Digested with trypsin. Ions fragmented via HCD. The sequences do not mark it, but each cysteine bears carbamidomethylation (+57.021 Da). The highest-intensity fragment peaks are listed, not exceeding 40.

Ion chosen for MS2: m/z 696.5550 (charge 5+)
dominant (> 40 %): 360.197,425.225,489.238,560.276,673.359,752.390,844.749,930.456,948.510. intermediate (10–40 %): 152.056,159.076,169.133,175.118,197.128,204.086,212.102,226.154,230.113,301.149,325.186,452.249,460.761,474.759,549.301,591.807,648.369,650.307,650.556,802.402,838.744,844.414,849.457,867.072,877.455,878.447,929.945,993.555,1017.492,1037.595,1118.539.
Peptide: ASAAPKPEPVPVQKPTVTSVCSETSQELAEGQR [90%]
PTMs: only the fixed ones
Elemental formula: C147H244N42O53S
Calculated mass: 3477.7410 Da
Mass error: -0.7 ppm
Bond coverage: 15 of 32
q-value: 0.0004
Order taken from the database: A1-S2, P5-E8, P11-E23, G31-Q32
Ions assigned:
159.076 → b2
169.133 → int PV-CO
175.118 → y1
197.128 → int PV
212.102 → b3-H2O
226.154 → int PK
230.113 → b3
301.149 → b4
325.186 → int PVQ
360.197 → y3
425.225 → b9²⁺
452.249 → int PKPE
474.759 → b10²⁺
489.238 → y4
549.301 → int PKPEP
560.276 → y5
648.369 → int PKPEPV
673.359 → y6
752.390 → b8
802.402 → y7
844.414 → y23³⁺
844.749 → y23³⁺ M+1
930.456 → y8
948.510 → b10
1017.492 → y9
1118.539 → y10